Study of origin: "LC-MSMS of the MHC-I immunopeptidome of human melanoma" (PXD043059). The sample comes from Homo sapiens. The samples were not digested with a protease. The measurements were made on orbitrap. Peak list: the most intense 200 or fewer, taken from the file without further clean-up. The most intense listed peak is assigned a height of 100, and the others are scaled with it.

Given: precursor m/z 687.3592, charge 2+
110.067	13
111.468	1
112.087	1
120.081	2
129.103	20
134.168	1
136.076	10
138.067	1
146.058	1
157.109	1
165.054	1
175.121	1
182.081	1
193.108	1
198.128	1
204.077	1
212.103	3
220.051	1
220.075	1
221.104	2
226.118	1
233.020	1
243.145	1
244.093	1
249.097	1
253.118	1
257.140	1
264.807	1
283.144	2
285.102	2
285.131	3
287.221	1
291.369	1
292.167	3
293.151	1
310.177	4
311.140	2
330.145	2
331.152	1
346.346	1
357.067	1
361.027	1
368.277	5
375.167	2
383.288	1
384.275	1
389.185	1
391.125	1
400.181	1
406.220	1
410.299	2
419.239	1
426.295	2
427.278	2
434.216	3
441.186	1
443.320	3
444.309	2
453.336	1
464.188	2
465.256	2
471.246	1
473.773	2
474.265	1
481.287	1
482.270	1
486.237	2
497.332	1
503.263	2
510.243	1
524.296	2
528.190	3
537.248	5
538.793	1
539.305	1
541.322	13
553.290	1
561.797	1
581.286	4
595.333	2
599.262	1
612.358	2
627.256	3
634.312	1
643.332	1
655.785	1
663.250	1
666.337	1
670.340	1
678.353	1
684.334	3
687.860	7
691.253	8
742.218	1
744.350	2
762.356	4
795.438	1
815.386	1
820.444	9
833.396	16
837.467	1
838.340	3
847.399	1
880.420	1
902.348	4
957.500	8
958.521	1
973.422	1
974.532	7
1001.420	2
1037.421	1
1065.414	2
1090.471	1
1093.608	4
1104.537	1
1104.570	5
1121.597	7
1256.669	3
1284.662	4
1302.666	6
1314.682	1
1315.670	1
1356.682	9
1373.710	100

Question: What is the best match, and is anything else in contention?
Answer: RLRDAPQHFYA [almost certain, 99%]

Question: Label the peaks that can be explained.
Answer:
y2	253.118
y4	537.248
y6	762.356
y7	833.396
y9	1104.537
b3	426.295
b4	541.322
b5	612.358
b7	837.467
b7 2+	419.239
b8	974.532
b9	1121.597
b10	1284.662
b4-NH3	524.296
b5-NH3	595.333
b7-NH3	820.444
b8-NH3	957.500
b9-NH3	1104.570
a9	1093.608
a10	1256.669
prec-H2O 2+	678.353
prec	1373.710
int APQH	434.216
int PQHF	510.243
R-NH3 immonium	112.087
F immonium	120.081
Y immonium	136.076
Probable co-eluting peptide: HM(ox)QDYPNYKY, charge 2, m/z 687.79; its peaks: y1 182.081, b2 285.102, y2 310.177, b4 528.190, y5 684.334, b5 691.253, y6 847.399, b7 902.348, b8 1065.414